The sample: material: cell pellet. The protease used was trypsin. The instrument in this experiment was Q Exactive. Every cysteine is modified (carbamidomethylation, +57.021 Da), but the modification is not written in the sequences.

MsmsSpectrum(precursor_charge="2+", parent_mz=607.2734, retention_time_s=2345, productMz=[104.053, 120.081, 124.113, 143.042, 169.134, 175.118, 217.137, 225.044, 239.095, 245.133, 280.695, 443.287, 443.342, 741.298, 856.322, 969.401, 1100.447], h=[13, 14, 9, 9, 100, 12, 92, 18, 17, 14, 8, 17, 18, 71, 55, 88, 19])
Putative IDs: {"IMLDCENYR": "near certain"}
PTMs: only the fixed ones | Monoisotopic mass: 1212.5267 Da | Precursor error: +4.5 ppm | Explained intensity: 63% | Cleavages seen: 5 of 8 | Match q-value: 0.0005 | Protein match: RNA-binding protein KhpB (khpB, A0AA87TFL8) | Observed mass: 1212.532 Da | Residues whose order the peaks leave open: C5-Y8
Fragment assignments: y1 at 175.12, y5 at 741.30, y6 at 856.32, y7 at 969.40, y8 at 1100.45, b2 at 245.13, a2 at 217.14, M immonium at 104.05